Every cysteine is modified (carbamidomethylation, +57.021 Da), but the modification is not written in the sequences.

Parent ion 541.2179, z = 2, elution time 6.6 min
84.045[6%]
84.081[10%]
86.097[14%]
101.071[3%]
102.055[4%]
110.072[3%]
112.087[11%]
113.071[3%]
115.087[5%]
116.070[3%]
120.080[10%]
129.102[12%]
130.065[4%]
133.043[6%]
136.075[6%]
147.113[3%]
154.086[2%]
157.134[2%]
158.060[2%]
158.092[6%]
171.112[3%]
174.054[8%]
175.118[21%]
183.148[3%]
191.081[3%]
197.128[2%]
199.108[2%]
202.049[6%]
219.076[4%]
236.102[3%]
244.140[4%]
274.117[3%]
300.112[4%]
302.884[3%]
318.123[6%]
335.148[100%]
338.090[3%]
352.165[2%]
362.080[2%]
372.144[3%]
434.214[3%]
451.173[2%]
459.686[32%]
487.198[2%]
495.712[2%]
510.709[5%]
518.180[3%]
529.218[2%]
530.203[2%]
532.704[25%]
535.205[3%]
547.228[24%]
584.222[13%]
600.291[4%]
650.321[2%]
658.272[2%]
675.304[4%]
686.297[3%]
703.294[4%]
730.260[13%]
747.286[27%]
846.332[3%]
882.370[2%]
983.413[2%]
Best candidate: W(+31.99)CRPDCR
Confidence: strong
Monoisotopic mass: 1080.4229 Da; Precursor error: -1.6 ppm; Bond coverage: 4 of 6; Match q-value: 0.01; Order not shown by the fragments: W1-C2, P4-D5
Interpreted peaks: 112.087: imm R-NH3, 133.043: imm C(cam), 158.092: y1-NH3, 175.118: y1, 191.081: a1, 274.117: y4++, 318.123: y2-NH3, 335.148: y2, 352.165: y5++, 518.180: b3-NH3, 529.218: y4-H2O, 530.203: y4-NH3, 532.704: prec-NH3++, 535.205: b3, 547.228: y4, 686.297: y5-NH3, 730.260: b5-NH3, 747.286: b5, 846.332: y6-NH3

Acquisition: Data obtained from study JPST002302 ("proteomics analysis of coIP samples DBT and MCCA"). Organism(s): Mus musculus. Conditions of this sample: genotype: wild type; treatment: anti-MCCA antibody pull-down. Proteins were digested with trypsin. Mass spectrometer Q Exactive, fragmentation HCD.